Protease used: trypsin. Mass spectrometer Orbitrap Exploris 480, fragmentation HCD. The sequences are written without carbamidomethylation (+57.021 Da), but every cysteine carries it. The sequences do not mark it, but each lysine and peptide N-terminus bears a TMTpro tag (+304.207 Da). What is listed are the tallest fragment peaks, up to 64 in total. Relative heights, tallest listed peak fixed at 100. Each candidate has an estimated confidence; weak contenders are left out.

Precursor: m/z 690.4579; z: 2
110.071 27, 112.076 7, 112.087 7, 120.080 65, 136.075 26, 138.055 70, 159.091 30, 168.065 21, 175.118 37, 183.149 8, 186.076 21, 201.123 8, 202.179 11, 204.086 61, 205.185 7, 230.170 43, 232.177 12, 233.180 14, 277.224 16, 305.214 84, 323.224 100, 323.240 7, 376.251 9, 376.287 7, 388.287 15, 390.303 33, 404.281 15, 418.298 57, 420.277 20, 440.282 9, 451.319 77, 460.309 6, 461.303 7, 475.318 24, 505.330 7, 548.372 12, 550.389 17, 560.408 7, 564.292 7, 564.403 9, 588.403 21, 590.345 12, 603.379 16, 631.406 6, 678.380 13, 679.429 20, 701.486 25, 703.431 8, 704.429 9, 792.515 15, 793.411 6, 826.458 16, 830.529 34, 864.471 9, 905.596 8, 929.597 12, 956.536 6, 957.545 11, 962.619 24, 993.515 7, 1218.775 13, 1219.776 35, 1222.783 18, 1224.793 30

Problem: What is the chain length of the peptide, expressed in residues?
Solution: Length: 7 residues.

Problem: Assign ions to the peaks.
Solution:
mz,ion
451.32,y1+
550.39,y2+
679.43,y3+
792.52,y4+
905.60,y5+
962.62,y6+
418.30,b1+
475.32,b2+
588.40,b3+
701.49,b4+
830.53,b5+
929.60,b6+
390.30,a1+
560.41,a3+
305.21,tag ion

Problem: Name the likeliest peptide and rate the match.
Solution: LGLLEVK
Assignment confidence: confident, 99%

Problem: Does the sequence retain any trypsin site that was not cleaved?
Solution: None.

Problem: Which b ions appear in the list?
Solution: b1, b2, b3, b4, b5 and b6.